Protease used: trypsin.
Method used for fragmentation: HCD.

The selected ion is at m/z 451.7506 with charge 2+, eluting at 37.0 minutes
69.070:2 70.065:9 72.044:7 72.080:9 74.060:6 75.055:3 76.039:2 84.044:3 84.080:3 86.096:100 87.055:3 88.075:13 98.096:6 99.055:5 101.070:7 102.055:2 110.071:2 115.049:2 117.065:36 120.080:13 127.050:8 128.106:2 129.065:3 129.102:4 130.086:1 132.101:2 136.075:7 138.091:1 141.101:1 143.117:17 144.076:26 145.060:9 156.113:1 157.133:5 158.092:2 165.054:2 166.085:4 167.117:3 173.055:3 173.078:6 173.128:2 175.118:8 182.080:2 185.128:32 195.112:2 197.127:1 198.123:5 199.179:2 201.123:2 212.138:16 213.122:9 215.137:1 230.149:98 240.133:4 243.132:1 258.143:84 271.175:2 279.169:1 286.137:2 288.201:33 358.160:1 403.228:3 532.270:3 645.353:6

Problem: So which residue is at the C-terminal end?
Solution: Arginine, R.

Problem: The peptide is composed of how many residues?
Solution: 7 residues.

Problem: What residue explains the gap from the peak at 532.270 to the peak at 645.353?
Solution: Taking the difference yields 113.083, in agreement with leucine or isoleucine (L/I), residue mass 113.084.

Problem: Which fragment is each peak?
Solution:
y1 175.118
y2 288.201
y3 403.228
y4 532.270
y5 645.353
b1 145.060
b2 258.143
y1-NH3 158.092
y2-NH3 271.175
b2-H2O 240.133
a1 117.065
a2 230.149
internal LE-CO 215.137
internal LE 243.132
internal LED 358.160
imm. E-H2O 84.044
imm. L/I 86.096
imm. E 102.055

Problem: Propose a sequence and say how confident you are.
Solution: [+57.0215]-SILEDLR 0.85

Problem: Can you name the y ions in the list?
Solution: y1, y2, y3, y4 and y5.

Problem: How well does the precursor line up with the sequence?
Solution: Since the calculated m/z is 451.7507, the error works out to -0.3 ppm.